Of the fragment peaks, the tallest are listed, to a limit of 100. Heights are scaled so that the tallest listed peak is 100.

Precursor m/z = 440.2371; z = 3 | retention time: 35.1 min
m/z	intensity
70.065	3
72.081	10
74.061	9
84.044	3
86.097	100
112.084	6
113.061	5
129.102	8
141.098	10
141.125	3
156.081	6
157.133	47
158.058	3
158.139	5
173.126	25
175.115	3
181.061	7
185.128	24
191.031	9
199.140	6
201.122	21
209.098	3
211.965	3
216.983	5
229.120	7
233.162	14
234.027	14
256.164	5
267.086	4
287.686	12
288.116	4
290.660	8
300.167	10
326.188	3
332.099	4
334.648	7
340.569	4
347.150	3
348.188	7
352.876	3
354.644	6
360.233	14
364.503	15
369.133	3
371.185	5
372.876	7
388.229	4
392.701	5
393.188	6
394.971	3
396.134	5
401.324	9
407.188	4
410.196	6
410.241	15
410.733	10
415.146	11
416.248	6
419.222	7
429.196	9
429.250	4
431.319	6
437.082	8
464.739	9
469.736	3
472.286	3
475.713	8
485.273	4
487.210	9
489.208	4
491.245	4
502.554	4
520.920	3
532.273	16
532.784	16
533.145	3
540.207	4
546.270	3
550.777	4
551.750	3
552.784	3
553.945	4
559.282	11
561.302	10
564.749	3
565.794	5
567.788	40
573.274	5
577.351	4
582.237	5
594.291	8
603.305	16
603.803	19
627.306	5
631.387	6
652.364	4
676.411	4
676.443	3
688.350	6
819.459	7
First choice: LAADESTGTIGKR
Reliability: 0.99
PTMs: none
Formula: C54H95N17O21
Calculated monoisotopic mass: 1317.6888 Da
Precursor error: +0.5 ppm
Explained intensity: 41%
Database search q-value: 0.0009
Neutral mass: 1317.689 Da
Cleavage: one end was not made by the enzyme
Annotation: 74.06 = immonium T | 84.04 = immonium E-H2O | 86.10 = immonium L/I | 157.13 = a2 | 175.12 = y1 | 185.13 = b2 | 256.16 = b3 | 287.69 = y5 2+ | 360.23 = y3 | 371.19 = b4 | 410.24 = y8 2+ | 532.27 = y10 2+ | 559.28 = y11-NH3 2+ | 567.79 = y11 2+ | 603.31 = y12 2+ | 603.80 = y12 2+ isotope | 631.39 = y6 | 819.46 = y8

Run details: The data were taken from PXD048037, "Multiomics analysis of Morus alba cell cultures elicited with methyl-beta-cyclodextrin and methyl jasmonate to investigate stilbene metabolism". Taxon: Morus alba. Sample details: material: suspension culture cells; extract: total protein, phenol extraction, tryptic digest. Enzymatic digestion was performed using trypsin. The instrument was 6550 iFunnel Q-TOF LC/MS, and the fragmentation method was CID.